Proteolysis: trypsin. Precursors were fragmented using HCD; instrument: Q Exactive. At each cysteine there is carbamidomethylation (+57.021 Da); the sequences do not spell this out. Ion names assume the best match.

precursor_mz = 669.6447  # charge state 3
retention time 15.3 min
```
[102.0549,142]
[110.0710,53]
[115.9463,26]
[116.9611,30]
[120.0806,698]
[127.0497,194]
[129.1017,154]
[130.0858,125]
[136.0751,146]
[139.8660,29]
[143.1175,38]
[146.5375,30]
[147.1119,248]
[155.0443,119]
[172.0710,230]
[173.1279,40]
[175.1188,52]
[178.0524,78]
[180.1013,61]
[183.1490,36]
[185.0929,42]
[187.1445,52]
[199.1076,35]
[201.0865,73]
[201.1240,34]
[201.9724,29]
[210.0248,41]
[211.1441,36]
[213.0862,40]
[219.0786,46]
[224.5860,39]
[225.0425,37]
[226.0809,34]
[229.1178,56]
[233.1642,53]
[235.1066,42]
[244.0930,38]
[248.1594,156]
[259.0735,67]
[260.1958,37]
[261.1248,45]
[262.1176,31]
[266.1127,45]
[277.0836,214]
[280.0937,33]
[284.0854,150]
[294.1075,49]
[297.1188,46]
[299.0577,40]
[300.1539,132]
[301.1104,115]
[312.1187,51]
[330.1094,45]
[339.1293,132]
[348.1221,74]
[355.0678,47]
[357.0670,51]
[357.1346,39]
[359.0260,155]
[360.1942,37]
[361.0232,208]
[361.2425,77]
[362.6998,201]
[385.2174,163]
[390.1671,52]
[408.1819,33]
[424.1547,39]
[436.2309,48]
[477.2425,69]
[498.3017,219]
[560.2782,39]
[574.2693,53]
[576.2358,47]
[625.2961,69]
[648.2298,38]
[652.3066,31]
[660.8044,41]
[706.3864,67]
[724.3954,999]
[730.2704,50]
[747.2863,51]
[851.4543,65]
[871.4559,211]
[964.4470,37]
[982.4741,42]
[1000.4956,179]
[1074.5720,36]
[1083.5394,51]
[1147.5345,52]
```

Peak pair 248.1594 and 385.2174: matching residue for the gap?
Taking the difference yields 137.0580, in agreement with histidine (H), residue mass 137.0589.

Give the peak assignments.
147.1119 is y1 +K; 248.1594 is y2 +T; 385.2174 is y3 +H; 498.3017 is y4 +L; 724.3954 is y6 +PE; 362.6998 is y6++; 871.4559 is y7 +F; 436.2309 is y7++; 1000.4956 is y8 +E; 1147.5345 is y9 +M[Oxidation]; 574.2693 is y9++; 172.0710 is b2 +GN; 301.1104 is b3 +E; 648.2298 is b6 +M[Oxidation]AE; 747.2863 is b7 +V; 129.1017 is y1-H2O; 130.0858 is y1-NH3; 706.3864 is y6-H2O; 982.4741 is y8-H2O; 1083.5394 is y9-CH4SO; 155.0443 is b2-NH3; 284.0854 is b3-NH3; 730.2704 is b7-NH3; 201.0865 is AE internal; 219.0786 is M[Oxidation]A internal; 226.0809 is NE-H2O internal; 229.1178 is EV internal; 244.0930 is NE internal; 259.0735 is EM[Oxidation]-H2O internal; 261.1248 is LM[Oxidation] internal; 277.0836 is EM[Oxidation] internal; 300.1539 is AEV internal; 330.1094 is EM[Oxidation]A-H2O internal; 348.1221 is EM[Oxidation]A internal; 360.1942 is VLM[Oxidation] internal; 390.1671 is LM[Oxidation]E internal; 477.2425 is PELH internal; 102.0549 is imm. E; 110.0710 is imm. H; 120.0806 is imm. F

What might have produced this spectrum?
GNEM[Oxidation]AEVLM[Oxidation]EFPELHTK
Probability: 99%
Alternative assignments: none

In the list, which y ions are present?
y1, y2, y3, y4, y6, y7, y8 and y9.

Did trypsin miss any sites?
No missed sites.

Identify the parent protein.
V-type proton ATPase catalytic subunit A (vatA, P54647, Dictyostelium discoideum), residues 282 to 298.